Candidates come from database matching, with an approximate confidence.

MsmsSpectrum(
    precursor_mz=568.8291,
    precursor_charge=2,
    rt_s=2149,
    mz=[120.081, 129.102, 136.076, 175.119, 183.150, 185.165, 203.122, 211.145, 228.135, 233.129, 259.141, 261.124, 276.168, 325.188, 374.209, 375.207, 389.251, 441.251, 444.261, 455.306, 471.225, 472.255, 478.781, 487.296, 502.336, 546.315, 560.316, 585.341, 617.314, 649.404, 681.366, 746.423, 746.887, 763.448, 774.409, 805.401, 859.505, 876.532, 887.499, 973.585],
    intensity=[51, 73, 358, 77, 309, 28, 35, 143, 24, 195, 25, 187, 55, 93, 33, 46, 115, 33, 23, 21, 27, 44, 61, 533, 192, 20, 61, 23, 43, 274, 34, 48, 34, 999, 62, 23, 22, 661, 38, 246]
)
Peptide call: YPINFLITR
Estimated confidence: 99%
Runners-up: none
Formula: C55H85N13O13
Calculated monoisotopic mass: 1135.6390 Da
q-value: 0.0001
Protein match: Archaeal phosphoglycerate mutase-related (MMP0598, Q6LZM6)
Fragment ions:
- 120.081: imm F
- 136.076: imm Y
- 175.119: y1
- 183.150: PI-CO internal
- 211.145: PI internal
- 228.135: IN internal
- 233.129: a2
- 259.141: y2-NH3
- 261.124: b2
- 276.168: y2
- 325.188: PIN internal
- 374.209: b3
- 389.251: y3
- 471.225: b4-NH3
- 472.255: PINF internal
- 478.781: y8-NH3++
- 487.296: y8++
- 502.336: y4
- 560.316: p-NH3++
- 585.341: PINFL internal
- 617.314: b5-H2O
- 649.404: y5
- 746.423: y6-NH3
- 763.448: y6
- 859.505: y7-NH3
- 876.532: y7
- 973.585: y8

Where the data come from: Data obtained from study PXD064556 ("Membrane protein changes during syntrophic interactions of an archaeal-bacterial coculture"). The study covers Nitratidesulfovibrio vulgaris str. Hildenborough and Methanococcus maripaludis S2. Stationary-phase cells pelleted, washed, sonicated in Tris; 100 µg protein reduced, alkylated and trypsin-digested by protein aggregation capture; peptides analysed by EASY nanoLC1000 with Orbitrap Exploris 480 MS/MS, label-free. Sample conditions: treatment: monoculture; material: whole cells; medium: CCMA medium, anaerobic, 37 °C; time: stationary phase. Proteins were digested with trypsin. Run on Orbitrap Exploris 480, fragmented with HCD.